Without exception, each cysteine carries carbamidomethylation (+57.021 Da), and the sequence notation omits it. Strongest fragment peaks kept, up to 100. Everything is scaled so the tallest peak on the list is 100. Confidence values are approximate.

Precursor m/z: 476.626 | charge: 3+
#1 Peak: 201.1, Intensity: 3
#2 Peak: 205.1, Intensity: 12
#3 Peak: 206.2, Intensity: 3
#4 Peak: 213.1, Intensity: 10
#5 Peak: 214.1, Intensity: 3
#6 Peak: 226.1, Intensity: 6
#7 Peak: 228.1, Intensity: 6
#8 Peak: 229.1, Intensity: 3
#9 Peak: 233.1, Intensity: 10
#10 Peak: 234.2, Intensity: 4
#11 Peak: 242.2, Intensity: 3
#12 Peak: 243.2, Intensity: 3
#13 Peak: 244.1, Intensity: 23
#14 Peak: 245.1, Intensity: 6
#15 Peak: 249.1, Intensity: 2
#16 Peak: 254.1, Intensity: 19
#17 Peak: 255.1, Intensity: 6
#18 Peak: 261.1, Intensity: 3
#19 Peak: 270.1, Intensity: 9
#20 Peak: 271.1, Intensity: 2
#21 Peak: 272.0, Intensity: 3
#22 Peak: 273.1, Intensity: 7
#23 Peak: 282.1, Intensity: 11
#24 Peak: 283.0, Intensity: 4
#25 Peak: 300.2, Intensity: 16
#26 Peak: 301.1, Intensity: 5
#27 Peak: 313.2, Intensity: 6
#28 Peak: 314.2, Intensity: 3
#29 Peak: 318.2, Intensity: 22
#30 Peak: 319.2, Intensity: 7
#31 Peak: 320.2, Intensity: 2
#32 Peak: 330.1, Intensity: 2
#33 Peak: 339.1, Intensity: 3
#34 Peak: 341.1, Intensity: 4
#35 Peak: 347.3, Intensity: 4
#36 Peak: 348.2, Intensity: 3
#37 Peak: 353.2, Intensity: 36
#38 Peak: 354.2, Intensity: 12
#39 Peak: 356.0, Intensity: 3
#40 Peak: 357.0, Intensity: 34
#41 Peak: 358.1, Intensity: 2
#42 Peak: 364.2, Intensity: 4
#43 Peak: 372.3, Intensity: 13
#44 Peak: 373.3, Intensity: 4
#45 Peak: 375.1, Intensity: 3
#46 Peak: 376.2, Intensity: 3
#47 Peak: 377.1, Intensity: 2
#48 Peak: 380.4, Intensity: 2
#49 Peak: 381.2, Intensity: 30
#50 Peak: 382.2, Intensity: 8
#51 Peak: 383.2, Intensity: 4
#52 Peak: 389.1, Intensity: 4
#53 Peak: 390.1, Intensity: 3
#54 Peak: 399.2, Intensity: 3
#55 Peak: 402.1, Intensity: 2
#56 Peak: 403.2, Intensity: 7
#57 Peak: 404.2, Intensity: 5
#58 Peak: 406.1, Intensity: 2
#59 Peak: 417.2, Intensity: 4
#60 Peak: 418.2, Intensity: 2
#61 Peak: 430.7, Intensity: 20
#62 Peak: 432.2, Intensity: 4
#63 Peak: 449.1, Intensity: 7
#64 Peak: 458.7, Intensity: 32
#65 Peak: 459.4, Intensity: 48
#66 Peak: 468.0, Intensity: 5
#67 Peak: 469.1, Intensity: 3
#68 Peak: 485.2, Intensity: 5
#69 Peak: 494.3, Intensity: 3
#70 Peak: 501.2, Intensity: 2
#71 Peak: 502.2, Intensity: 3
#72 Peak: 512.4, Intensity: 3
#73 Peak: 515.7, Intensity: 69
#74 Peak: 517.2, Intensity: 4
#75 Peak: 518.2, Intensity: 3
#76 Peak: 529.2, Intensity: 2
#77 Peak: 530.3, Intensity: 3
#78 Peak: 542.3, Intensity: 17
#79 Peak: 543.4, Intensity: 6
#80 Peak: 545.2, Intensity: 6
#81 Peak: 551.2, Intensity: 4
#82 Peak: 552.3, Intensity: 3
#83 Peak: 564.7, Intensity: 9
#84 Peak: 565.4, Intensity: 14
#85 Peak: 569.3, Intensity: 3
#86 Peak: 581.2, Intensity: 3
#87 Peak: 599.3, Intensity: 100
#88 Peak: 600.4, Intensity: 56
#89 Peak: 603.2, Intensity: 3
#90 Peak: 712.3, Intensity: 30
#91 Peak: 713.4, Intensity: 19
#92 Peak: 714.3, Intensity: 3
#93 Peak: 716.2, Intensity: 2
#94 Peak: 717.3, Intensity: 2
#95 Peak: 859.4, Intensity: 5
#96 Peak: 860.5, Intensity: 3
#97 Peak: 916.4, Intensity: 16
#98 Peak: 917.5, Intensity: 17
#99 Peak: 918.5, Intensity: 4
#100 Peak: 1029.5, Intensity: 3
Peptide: EGIVLGFIGGIKPK [firm, 99%]
PTMs: none | Monoisotopic mass: 1426.8548 Da | Bonds covered: 10 of 13 | Neutral mass: 1426.856 Da | Residues the ladder does not order: E1-I3, P13-K14
Assignments:
y2: 244.1
b3-H2O: 282.1
b3: 300.2
y7++: 357.0
y3: 372.3
y3 iso1: 373.3
b4-H2O: 381.2
b4-H2O iso1: 382.2
b4: 399.2
y8++: 430.7
y9++: 458.7
y4: 485.2
b5: 512.4
y10++: 515.7
y5: 542.3
y5 iso1: 543.4
y11++: 564.7
b6: 569.3
y6: 599.3
y7: 712.3
y8: 859.4
y8 iso1: 860.5
y9: 916.4
y10: 1029.5

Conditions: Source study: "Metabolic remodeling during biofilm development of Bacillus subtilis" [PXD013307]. The sample is from Bacillus subtilis subsp. subtilis NCIB 3610 = ATCC 6051 = DSM 10. Sample details: strain: NCIB 3610; material: pellicle biofilm cells; time: 28 h. Protein cleavage by trypsin. The experiment used HCD for fragmentation. Fragment m/z values are accurate only to about 0.5.